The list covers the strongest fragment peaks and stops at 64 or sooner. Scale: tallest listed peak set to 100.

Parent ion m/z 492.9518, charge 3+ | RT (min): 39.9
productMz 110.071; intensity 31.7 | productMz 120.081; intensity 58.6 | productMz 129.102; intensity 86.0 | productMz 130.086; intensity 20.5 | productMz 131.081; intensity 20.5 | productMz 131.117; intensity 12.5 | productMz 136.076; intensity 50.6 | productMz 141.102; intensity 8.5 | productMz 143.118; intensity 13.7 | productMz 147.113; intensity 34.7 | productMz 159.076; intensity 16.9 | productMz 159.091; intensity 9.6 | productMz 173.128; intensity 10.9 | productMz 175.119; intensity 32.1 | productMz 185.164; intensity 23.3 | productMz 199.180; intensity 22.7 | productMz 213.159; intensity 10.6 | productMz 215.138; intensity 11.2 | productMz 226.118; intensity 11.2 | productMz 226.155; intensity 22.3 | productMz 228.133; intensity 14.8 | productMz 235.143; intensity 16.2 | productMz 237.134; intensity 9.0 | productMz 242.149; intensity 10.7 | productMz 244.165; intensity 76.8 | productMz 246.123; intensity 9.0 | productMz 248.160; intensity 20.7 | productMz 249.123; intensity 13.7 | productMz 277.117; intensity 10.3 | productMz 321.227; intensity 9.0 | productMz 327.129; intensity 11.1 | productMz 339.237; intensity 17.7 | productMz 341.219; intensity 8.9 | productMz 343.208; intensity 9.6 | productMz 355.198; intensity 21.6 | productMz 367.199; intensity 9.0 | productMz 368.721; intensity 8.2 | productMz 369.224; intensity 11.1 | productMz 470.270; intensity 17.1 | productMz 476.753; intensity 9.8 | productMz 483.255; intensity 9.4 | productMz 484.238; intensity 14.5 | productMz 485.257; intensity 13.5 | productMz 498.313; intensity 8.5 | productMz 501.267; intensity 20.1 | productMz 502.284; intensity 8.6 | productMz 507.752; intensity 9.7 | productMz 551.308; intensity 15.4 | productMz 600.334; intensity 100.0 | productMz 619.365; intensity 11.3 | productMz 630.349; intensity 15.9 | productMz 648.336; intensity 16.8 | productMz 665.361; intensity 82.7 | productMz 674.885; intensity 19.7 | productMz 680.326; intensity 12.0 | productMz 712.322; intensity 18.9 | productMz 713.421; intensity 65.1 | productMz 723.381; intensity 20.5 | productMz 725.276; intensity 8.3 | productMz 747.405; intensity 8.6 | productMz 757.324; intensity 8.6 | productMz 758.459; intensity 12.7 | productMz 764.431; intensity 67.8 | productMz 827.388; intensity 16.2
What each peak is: y5 = 600.334, y1-H2O = 129.102, b6 = 665.361, y2 = 244.165, b7 = 764.431, y6 = 713.421, y1 = 147.113, internal VI-CO = 185.164, b2 = 226.155, y3-H2O = 355.198, y1-NH3 = 130.086, y4 = 501.267, b3 = 339.237, b6-NH3 = 648.336, internal VQ = 228.133, y4-NH3 = 484.238, internal PDN = 327.129, internal VI = 213.159, y4-H2O = 483.255, b3-H2O = 321.227, internal IVQ = 341.219, b7-NH3 = 747.405
Shortlist:
  KPLPDNVIVQEPK | very high
Modifications: none; Elemental formula: C67H113N17O20; Theoretical neutral mass: 1475.8348 Da; Precursor error: -0.8 ppm; Cleavages seen: 8 of 12; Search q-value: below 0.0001; Stretches of unproven order: K1-P2, P4-N6, Q10-E11

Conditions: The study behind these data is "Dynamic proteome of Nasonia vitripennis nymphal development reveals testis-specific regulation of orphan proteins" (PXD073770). organism=Nasonia vitripennis. The peptides result from digestion with trypsin. The mass spectrometer was Q Exactive HF.